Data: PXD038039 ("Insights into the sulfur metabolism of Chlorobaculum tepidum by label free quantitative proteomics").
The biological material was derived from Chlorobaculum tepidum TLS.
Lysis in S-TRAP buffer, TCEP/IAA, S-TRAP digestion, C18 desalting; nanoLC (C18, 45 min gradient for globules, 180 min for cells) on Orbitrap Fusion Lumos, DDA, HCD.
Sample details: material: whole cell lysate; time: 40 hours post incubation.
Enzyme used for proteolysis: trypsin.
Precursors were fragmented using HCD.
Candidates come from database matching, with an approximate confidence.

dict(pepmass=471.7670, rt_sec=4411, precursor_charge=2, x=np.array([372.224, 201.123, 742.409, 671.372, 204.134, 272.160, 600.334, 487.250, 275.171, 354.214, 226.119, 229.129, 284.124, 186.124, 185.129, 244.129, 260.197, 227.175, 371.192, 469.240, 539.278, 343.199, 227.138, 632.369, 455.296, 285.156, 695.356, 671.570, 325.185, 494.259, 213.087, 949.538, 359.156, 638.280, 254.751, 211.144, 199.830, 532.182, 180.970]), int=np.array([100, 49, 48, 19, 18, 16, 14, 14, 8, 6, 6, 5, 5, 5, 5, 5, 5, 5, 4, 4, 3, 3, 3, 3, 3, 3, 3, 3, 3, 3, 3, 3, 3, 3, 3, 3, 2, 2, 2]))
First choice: SLAAIDPAGK
How sure: confident, 99%
Runners-up: n/a
PTMs: none
Theoretical neutral mass: 941.5182 Da
Mass error: +1.3 ppm
Share of listed intensity explained: 85%
Bond coverage: 7 of 9
Taxon: Chlorobaculum tepidum
Neutral mass: 941.519 Da
Order not shown by the fragments: S1-L2, G9-K10
Peak assignments: 204.134 y2, 275.171 y3, 372.224 y4, 487.250 y5, 244.129 y5++, 600.334 y6, 671.372 y7, 742.409 y8, 201.123 b2, 272.160 b3, 343.199 b4, 186.124 y2-H2O, 354.214 y4-H2O, 469.240 y5-H2O, 325.185 b4-H2O, 185.129 internal LA, 213.087 internal DP, 226.119 internal PAG, 284.124 internal DPA, 371.192 internal AAID